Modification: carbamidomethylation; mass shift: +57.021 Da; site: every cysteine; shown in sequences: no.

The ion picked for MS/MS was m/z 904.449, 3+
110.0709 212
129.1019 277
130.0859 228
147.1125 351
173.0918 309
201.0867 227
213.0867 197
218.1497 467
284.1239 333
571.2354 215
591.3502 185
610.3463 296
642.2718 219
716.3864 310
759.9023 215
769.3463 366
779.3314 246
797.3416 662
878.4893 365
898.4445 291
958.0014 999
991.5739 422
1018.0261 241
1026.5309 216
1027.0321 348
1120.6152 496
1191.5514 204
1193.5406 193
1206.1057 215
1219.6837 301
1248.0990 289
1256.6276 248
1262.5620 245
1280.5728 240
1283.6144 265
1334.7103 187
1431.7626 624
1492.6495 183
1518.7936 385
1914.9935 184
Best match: EATTDAAHPEGISPDVELMRPYIAK
Confidence in the match: high
Lower-ranked matches: none
PTMs: none
Explained intensity: 90%
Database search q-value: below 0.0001
Measured neutral mass: 2710.325 Da
Residues the ladder does not order: E1-A2, T3-A7, P9-I12, M19-R20, P21-I23
Annotated peaks:
H immonium 110.0709
y_1-H2O 129.1019
y_1-NH3 130.0859
y_1 147.1125
a_2 173.0918
b_2 201.0867
internal PD 213.0867
y_2 218.1497
b_3-H2O 284.1239
b_6-H2O 571.2354
y_5 591.3502
y_10(2+) 610.3463
b_7-H2O 642.2718
y_12(2+) 716.3864
y_13(2+) 759.9023
a_8 769.3463
b_8-H2O 779.3314
b_8 797.3416
y_7 878.4893
p-H2O(3+) 898.4445
y_17(2+) 958.0014
y_8 991.5739
y_18-NH3(2+) 1018.0261
y_18(2+) 1026.5309
y_18(2+) 13C 1027.0321
y_9 1120.6152
b_12 1193.5406
y_10 1219.6837
b_13-H2O 1262.5620
b_13 1280.5728
y_11 1334.7103
y_12 1431.7626
b_15 1492.6495
y_13 1518.7936
y_17 1914.9935

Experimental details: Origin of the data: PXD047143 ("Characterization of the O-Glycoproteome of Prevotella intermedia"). The sample analysed here came from Prevotella intermedia ATCC 25611 = DSM 20706. Recorded for this sample: strain: ATCC 25611. Cleavage enzyme: trypsin. Data acquired on Orbitrap Fusion Lumos.